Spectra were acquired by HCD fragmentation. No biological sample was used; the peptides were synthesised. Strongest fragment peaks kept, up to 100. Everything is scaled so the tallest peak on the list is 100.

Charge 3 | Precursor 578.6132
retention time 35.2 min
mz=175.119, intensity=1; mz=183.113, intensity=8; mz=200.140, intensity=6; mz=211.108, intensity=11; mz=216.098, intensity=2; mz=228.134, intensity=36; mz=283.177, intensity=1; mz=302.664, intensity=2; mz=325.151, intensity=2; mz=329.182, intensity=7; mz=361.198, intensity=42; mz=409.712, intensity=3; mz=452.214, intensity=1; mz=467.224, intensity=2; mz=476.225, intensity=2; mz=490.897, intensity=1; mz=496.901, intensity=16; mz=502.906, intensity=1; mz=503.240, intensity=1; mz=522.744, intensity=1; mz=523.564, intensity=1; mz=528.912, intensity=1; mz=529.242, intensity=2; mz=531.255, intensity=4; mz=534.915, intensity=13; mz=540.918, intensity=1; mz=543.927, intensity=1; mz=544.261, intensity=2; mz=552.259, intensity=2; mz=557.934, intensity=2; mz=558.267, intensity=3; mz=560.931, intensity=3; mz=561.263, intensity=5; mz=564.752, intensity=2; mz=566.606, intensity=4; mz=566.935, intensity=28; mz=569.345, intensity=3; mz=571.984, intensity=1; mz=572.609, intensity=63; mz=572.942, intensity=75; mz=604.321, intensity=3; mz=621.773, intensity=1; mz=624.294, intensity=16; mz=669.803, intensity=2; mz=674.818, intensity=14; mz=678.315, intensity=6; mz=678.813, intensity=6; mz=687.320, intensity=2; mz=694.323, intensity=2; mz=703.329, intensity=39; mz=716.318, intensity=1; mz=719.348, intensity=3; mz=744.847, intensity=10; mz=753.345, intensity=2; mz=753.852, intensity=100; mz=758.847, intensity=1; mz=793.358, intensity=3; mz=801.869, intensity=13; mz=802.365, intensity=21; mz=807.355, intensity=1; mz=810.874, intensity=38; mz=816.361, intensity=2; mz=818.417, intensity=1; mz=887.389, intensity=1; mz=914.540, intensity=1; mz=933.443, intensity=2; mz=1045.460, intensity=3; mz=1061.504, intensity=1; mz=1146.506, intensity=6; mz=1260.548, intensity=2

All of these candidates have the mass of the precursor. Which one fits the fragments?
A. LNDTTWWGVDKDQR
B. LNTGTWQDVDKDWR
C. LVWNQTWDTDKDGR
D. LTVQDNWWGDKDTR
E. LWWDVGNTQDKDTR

Best fit: B
b and y ions that find a matching peak: 5 for A, 20 for B, 3 for C, 2 for D and 2 for E.

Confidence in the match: secure
Fragment ions: 175.119 [y1 +R], 361.198 [y2 +W], 476.225 [y3 +D], 604.321 [y4 +K], 302.664 [y4(2+)], 719.348 [y5 +D], 818.417 [y6 +V], 409.712 [y6(2+)], 933.443 [y7 +D], 467.224 [y7(2+)], 1061.504 [y8 +Q], 531.255 [y8(2+)], 624.294 [y9(2+) +W], 674.818 [y10(2+) +T], 703.329 [y11(2+) +G], 753.852 [y12(2+) +T], 502.906 [y12(3+)], 810.874 [y13(2+) +N], 540.918 [y13(3+)], 228.134 [b2 +LN], 329.182 [b3 +T], 687.320 [b12(2+)], 522.744 [y8-NH3(2+)], 694.323 [y11-H2O(2+)], 744.847 [y12-H2O(2+)], 801.869 [y13-H2O(2+)], 802.365 [y13-NH3(2+)], 211.108 [b2-NH3], 678.315 [b12-H2O(2+)], 678.813 [b12-NH3(2+)], 200.140 [a2], 572.609 [p-H2O(3+)], 572.942 [p-NH3(3+)], 216.098 [int NT], 529.242 [int WQDV], 503.240 [y12(3+) iso1]